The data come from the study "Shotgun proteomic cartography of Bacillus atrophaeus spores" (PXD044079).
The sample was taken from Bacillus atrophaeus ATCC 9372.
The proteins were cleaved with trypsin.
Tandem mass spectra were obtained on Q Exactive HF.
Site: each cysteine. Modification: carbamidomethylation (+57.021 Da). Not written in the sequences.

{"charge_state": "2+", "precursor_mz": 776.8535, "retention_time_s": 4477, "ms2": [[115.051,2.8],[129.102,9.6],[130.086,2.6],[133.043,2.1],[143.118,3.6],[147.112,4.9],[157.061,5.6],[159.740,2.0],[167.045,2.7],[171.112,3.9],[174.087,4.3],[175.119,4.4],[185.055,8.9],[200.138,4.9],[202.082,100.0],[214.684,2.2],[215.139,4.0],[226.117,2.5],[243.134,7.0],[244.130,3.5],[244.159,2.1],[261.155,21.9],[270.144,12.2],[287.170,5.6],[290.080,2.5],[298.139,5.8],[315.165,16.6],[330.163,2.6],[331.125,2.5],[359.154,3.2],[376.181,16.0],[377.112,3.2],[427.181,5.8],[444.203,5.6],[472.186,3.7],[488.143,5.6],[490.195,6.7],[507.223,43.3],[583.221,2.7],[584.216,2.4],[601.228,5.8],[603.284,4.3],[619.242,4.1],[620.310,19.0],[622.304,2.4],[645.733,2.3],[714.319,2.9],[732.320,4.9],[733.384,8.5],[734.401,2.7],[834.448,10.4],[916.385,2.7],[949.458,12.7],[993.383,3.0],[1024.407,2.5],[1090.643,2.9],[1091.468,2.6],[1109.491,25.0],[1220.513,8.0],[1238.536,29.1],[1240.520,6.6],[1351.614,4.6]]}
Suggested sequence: SNIECDTLIMDNK
Chance of being right: 0.99
Mods: only the fixed ones
Chemical formula: C62H105N17O25S2
Monoisotopic mass: 1551.6909 Da
Share of listed intensity explained: 79%
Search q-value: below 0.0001
Protein match: FeS cluster formation protein (BATR1942_14250, A0ABM5M0W1)
Residues: 371-383
Observed mass: 1551.692 Da
Stretches of unproven order: S1-N2
Peaks accounted for:
y1-H2O: 129.102
y1-NH3: 130.086
immonium C(cam): 133.043
y1: 147.112
a2: 174.087
b2-NH3: 185.055
b2: 202.082
internal TL: 215.139
internal IE: 243.134
y2-NH3: 244.130
y2: 261.155
a3: 287.170
internal EC: 290.080
b3-NH3: 298.139
b3: 315.165
internal DTL: 330.163
y3-NH3: 359.154
y3: 376.181
internal CDT: 377.112
b4-NH3: 427.181
b4: 444.203
y4-NH3: 490.195
y4: 507.223
y5-NH3: 603.284
y5: 620.310
y6: 733.384
y7: 834.448
y8: 949.458
y9-H2O: 1091.468
y9: 1109.491
y10-H2O: 1220.513
y10: 1238.536
y11: 1351.614